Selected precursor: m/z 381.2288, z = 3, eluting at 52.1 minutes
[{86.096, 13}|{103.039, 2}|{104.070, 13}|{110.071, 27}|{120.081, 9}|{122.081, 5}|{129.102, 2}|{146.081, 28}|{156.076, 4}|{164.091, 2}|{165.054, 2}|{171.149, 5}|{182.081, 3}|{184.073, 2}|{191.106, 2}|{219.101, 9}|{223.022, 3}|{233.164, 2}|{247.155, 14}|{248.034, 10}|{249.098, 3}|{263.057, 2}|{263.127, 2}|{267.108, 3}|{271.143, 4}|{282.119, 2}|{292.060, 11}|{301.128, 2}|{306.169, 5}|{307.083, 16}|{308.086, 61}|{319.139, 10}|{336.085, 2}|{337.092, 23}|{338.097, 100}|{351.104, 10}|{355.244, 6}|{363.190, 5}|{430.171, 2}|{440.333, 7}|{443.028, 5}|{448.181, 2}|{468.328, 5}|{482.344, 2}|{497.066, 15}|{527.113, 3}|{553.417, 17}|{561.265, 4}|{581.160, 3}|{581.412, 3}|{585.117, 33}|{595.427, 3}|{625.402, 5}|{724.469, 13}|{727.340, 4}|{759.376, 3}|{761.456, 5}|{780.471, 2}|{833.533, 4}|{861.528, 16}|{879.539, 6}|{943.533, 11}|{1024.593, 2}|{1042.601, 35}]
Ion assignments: 182.081 -> y1 +Y, 319.139 -> y2 +H, 448.181 -> y3 +E, 561.265 -> y4 +L, 943.533 -> y7 +RLL, 1042.601 -> y8 +V, 355.244 -> b3 +VVR, 468.328 -> b4 +L, 581.412 -> b5 +L, 301.128 -> y2-18, 430.171 -> y3-18, 1024.593 -> y8-18, 171.149 -> a2, 440.333 -> a4, 553.417 -> a5, 482.344 -> internal VRLL, 86.096 -> immonium L/I, 110.071 -> immonium H
Leading candidate: VVRLLLEHY (confidence 75%) / VVRILLEHY (confidence 20%)
Mass alone cannot separate the I and L versions.
Neutral mass: 1140.665 Da

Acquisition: Species in the dataset: Homo sapiens and Human immunodeficiency virus 1. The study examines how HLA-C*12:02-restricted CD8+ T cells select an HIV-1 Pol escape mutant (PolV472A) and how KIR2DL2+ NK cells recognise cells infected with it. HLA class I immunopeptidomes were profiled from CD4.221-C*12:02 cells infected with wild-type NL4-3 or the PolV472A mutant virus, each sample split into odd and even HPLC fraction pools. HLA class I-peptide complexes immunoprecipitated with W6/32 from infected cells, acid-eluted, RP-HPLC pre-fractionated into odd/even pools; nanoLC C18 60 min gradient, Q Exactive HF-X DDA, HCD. Sample conditions: strain: CD4.221-C*12:02; material: B lymphoblastoid cells; treatment: HIV-1 NL4-3 infection; genotype: virus wild type; time: 3 days post infection; extract: HLA class I peptides (W6/32 immunoprecipitation); fraction: odd fraction pool. Was there a digestion step? No, the peptides were measured without protease treatment.